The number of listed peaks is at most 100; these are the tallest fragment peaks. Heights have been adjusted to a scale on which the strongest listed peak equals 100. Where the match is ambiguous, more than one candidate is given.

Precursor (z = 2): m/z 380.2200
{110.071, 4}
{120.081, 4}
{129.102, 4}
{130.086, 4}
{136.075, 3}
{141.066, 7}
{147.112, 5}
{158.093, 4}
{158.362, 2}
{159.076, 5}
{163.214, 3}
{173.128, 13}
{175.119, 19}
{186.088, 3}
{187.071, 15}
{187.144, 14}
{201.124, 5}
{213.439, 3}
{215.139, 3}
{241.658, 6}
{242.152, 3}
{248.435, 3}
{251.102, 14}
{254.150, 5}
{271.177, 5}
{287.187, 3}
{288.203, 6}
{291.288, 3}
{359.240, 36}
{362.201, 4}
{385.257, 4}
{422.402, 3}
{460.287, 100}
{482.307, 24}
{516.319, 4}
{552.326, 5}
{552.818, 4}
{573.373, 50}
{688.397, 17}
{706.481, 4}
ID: AN[Deamidated]ITAIR
Reliability: high, 98%
Formula: C32H58N10O11; Precursor error: -4.2 ppm; Bond coverage: 6 of 6; Order not fixed by the main ion series: none
Ion assignments:
158.093  y1-NH3
159.076  a2
175.119  y1
187.071  b2
187.144  IT-CO internal
215.139  IT internal
271.177  y2-NH3
287.187  y5²⁺
288.203  y2
359.240  y3
460.287  y4
573.373  y5
688.397  y6

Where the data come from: Sample origin: Homo sapiens. Digestion enzyme: trypsin. How were the ions fragmented? By HCD.